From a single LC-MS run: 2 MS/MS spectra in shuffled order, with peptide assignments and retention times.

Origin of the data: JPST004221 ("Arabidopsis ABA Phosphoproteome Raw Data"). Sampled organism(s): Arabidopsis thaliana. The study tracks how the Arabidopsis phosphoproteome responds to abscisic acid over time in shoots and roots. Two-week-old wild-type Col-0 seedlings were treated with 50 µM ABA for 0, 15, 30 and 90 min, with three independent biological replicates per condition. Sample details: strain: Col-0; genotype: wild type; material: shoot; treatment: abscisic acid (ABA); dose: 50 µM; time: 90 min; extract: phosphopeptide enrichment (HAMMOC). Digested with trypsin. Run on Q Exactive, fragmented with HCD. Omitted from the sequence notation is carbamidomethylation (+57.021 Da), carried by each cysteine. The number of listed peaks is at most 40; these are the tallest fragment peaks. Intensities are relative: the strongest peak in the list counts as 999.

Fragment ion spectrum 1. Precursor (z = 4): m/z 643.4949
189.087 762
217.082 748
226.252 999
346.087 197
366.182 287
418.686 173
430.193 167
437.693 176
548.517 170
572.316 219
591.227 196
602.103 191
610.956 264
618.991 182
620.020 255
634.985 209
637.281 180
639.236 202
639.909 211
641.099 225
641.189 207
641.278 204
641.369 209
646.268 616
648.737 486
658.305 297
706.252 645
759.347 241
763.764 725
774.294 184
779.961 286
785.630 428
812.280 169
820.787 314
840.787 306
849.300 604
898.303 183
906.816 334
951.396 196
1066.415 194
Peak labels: a2+ = 189.087 | b2+ = 217.082 | y13++ = 763.764 | y12++ = 706.252 | b6+ = 646.268 | y15++ = 849.300 | y11++ = 648.737 | y21+++ = 785.630 | y16++ = 906.816 | y14++ = 820.787 | y15-NH3++ = 840.787 | b7+ = 759.347 | precursor-NH3++++ = 639.236 | DDD internal = 346.087 | y8+ = 951.396 | y10++ = 591.227 | y9+ = 1066.415 | y16-NH3++ = 898.303 | b8++ = 437.693 | y7++ = 418.686 | y14-NH3++ = 812.280 | AKDD internal = 430.193
Suggested sequence: SEAKDDLDGNDDDDDDDDEDKSK (prob. 0.99)
Recorded at 20.1 min

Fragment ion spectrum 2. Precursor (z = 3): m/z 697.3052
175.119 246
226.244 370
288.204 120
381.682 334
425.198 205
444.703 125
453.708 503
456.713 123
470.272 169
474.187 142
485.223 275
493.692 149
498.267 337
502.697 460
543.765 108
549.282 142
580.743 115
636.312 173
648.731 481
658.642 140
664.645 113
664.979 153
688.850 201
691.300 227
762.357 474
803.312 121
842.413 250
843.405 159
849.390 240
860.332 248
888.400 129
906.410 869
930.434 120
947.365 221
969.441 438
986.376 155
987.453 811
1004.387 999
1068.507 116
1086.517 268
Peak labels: y9+ = 1004.387 | y9-H3PO4+ = 906.410 | b14+ = 987.453 | y9-H3PO4++ = 453.708 | y7-H3PO4+ = 762.357 | y9++ = 502.697 | b14-H2O+ = 969.441 | b7+ = 498.267 | y7-H3PO4++ = 381.682 | b15+ = 1086.517 | y7+ = 860.332 | y1+ = 175.119 | y8-H3PO4+ = 849.390 | precursor-H2O+++ = 691.300 | y8+ = 947.365 | y8-H3PO4++ = 425.198 | y5+ = 636.312 | a7+ = 470.272 | y9-H2O+ = 986.376 | precursor-H3PO4+++ isotope = 664.979 | y9-H2O++ = 493.692 | y4+ = 549.282 | y8++ = 474.187 | y6+ = 803.312 | y2+ = 288.204 | b13+ = 930.434 | b15-H2O+ = 1068.507 | y11++ = 580.743 | precursor-H3PO4+++ = 664.645
Suggested sequence: LGGGGGVSSGGGSGVGSGS[Phospho]SNM[Oxidation]LR (prob. 0.95)
Recorded at 42.3 min